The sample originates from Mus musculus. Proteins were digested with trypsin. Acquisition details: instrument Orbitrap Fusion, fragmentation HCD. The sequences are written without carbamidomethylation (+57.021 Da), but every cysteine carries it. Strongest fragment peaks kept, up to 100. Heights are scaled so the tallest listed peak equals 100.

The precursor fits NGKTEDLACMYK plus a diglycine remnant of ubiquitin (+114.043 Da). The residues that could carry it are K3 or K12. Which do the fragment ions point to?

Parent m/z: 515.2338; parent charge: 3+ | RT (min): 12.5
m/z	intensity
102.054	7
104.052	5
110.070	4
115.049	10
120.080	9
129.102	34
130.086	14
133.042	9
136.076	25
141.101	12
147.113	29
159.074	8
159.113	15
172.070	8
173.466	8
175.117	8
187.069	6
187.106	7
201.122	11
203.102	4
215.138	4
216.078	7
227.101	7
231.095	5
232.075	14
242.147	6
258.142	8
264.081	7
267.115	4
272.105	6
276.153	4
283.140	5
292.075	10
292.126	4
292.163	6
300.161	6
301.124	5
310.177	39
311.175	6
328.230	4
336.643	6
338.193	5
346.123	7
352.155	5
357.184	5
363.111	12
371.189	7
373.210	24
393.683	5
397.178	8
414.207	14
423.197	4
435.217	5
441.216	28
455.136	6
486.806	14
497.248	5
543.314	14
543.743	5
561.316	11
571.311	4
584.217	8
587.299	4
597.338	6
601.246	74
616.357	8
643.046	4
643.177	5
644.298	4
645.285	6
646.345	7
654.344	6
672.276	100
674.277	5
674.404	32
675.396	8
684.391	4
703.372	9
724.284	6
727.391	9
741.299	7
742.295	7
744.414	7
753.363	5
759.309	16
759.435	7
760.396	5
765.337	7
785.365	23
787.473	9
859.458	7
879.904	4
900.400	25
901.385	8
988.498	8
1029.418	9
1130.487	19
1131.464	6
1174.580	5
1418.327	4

The site is K3, that is, NGK[GG]TEDLACMYK. The ion evidence from y2 at 310.177, y4 at 601.246 and y5 at 672.276 matches a modified K3 and not a modification on K12.

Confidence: firm
Ion assignments: 147.113 y1, 310.177 y2, 441.216 y3, 601.246 y4, 301.124 y4²⁺, 672.276 y5, 336.643 y5²⁺, 785.365 y6, 900.400 y7, 1029.418 y8, 1130.487 y9, 172.070 b2, 414.207 b3, 644.298 b5, 129.102 y1-H2O, 130.086 y1-NH3, 292.163 y2-H2O, 584.217 y4-NH3, 397.178 b3-NH3, 497.248 b4-H2O, 742.295 b6-NH3, 203.102 TE-CO internal, 231.095 TE internal, 232.075 AC internal, 264.081 CM-CO internal, 292.075 CM internal, 346.123 TED internal, 363.111 ACM internal, 102.054 imm(E), 104.052 imm(M), 133.042 imm(C(cam)), 136.076 imm(Y)